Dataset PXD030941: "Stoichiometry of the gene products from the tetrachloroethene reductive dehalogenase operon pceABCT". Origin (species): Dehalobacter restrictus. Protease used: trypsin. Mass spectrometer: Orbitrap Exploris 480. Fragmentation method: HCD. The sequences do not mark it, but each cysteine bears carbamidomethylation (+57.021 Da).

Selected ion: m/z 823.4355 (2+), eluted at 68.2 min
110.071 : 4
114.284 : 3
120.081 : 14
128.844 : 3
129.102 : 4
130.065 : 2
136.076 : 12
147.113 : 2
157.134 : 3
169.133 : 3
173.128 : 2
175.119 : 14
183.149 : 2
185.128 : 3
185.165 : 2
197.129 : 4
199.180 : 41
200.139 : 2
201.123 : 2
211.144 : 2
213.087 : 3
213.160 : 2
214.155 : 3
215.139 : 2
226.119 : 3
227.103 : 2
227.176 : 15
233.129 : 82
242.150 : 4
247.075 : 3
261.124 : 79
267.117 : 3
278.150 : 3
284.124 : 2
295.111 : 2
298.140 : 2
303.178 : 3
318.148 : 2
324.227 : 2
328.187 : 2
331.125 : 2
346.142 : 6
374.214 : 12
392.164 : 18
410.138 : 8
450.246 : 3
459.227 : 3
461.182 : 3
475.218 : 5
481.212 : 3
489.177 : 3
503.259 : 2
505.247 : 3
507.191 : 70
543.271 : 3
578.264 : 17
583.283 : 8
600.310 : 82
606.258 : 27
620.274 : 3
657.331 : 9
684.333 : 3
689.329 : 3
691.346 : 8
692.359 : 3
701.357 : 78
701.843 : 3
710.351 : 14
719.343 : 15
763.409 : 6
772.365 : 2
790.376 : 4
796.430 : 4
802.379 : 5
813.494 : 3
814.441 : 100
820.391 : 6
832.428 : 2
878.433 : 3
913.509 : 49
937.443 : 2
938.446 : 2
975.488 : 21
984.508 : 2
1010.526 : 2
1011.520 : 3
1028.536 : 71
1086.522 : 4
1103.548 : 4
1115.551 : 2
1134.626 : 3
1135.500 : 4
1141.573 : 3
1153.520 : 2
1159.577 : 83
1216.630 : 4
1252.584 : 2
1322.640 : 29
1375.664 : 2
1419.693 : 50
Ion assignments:
y1 +R	175.119
y2 +Q	303.178
y3 +A	374.214
y4 +E	503.259
y5 +P	600.310
y6 +T	701.357
y7 +L	814.441
y8 +V	913.509
y9 +D	1028.536
y10 +M	1159.577
y11 +Y	1322.640
y12 +P	1419.693
y12^2+	710.351
b2 +II	227.176
b3 +P	324.227
b7	832.428
y5-NH3	583.283
y6-NH3	684.333
y7-H2O	796.430
y9-H2O	1010.526
y10-H2O	1141.573
y12-NH3^2+	701.843
a2	199.180
internal IP-CO	183.149
internal VL-CO	185.165
internal LT-H2O	197.129
internal IP	211.144
internal VL	213.160
internal LT	215.139
internal PE	227.103
internal PY-CO	233.129
internal MD	247.075
internal PY	261.124
internal YM-CO	267.117
internal YM	295.111
internal PEA	298.140
internal DVL	328.187
internal MDV	346.142
internal PYM	392.164
internal YMD	410.138
internal MDVL	459.227
internal IPYM	505.247
internal PYMD	507.191
internal PYMDV	606.258
internal PYMDVL	719.343
immonium Y	136.076
Sequences that fit:
- IIPYMDVLTPEAQR: near certain, 99%
Formula: C74H120N18O22S | Calculated monoisotopic mass: 1644.8545 Da | Error: +1.2 ppm | Backbone bonds with an ion: 12 of 13 | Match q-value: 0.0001 | Protein match: Shikimate dehydrogenase (NADP(+)) (aroE, A0A857DGC5) | Position in protein: 67-80 | Observed mass: 1644.856 Da